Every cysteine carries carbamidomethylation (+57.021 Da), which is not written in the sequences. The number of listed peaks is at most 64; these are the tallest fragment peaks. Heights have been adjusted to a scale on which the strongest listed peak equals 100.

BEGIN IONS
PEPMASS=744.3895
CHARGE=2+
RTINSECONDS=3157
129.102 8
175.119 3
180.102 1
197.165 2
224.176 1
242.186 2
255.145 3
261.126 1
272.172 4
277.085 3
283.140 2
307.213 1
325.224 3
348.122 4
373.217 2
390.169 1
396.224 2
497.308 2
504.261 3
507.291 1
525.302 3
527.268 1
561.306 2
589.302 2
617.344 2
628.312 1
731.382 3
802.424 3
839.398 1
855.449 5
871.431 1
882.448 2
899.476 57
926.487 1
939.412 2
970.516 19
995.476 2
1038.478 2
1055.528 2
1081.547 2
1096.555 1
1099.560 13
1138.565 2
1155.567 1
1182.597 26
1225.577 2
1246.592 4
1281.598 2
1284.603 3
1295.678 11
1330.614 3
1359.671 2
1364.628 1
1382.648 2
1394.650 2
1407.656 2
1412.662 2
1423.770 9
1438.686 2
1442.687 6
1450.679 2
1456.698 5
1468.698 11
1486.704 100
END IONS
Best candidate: KLM[Oxidation]EAPANIMTPR
Match probability: 99%
Other contenders: n/a
PTMs: oxidation on M3
Molecular formula: C63H110N18O19S2
Monoisotopic mass: 1486.7636 Da
Error: +0.6 ppm
Bonds covered: 12 of 12
Precursor neutral mass: 1486.764 Da
What each peak is: 175.12 (y(1) +R), 272.17 (y(2) +P), 373.22 (y(3) +T), 504.26 (y(4) +M), 617.34 (y(5) +I), 731.38 (y(6) +N), 802.42 (y(7) +A), 899.48 (y(8) +P), 970.52 (y(9) +A), 1099.56 (y(10) +E), 1246.59 (y(11) +M[Oxidation]), 1359.67 (y(12) +L), 242.19 (b(2) +KL), 589.30 (b(5) +M[Oxidation]EA), 871.43 (b(8) +PAN), 255.15 (y(2)-NH3), 882.45 (y(8)-NH3), 1081.55 (y(10)-H2O), 1182.60 (y(11)-CH4SO), 1295.68 (y(12)-CH4SO), 224.18 (b(2)-H2O), 325.22 (b(3)-CH4SO), 525.30 (b(5)-CH4SO), 561.31 (a(5)), 283.14 (int PAN), 348.12 (int M[Oxidation]EA), 390.17 (int LM[Oxidation]E), 396.22 (int PANI), 527.27 (int PANIM), 628.31 (int PANIMT)

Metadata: Protein cleavage by trypsin. Instrument = Orbitrap Fusion Lumos.